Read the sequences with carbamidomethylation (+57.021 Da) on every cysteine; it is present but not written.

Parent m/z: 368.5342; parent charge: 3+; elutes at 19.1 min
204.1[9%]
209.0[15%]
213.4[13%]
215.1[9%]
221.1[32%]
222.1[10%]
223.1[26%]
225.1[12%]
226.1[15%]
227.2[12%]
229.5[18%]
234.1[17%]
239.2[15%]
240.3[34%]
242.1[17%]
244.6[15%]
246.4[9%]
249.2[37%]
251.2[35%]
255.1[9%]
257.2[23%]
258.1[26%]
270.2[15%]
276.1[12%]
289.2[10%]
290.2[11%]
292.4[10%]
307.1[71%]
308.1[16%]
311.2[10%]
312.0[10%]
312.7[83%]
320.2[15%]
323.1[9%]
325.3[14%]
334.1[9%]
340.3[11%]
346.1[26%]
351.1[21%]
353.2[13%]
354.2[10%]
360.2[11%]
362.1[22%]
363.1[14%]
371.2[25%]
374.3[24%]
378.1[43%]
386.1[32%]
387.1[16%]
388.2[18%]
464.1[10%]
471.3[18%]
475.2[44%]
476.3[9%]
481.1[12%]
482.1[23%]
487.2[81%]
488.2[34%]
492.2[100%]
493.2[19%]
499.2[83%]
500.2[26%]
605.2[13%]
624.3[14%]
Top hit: KQELINACK 99%
Molecular formula: C46H82N14O15S | Monoisotopic mass: 1102.5805 Da | Explained intensity: 29% | Backbone bonds with an ion: 6 of 8 | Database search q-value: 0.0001 | Organism: Bacillus subtilis | Order not fixed by the main ion series: K1-Q2, C8-K9
Peak assignments:
m/z 492.2: y4
m/z 499.2: b4
m/z 307.1: y2
m/z 378.1: y3
m/z 386.1: b3
m/z 500.2: b4 isotope
m/z 257.2: b2
m/z 493.2: y4 isotope
m/z 605.2: y5
m/z 360.2: y3-H2O or y6^2+

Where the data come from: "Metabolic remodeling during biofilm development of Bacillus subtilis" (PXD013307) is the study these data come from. The origin of the sample is Bacillus subtilis subsp. subtilis NCIB 3610 = ATCC 6051 = DSM 10. The sample: strain: NCIB 3610; material: pellicle biofilm cells; time: 32 h. The peptides come from proteins digested with trypsin. Fragmentation was carried out by HCD. Fragment masses are of low resolution, good to about 0.5 m/z.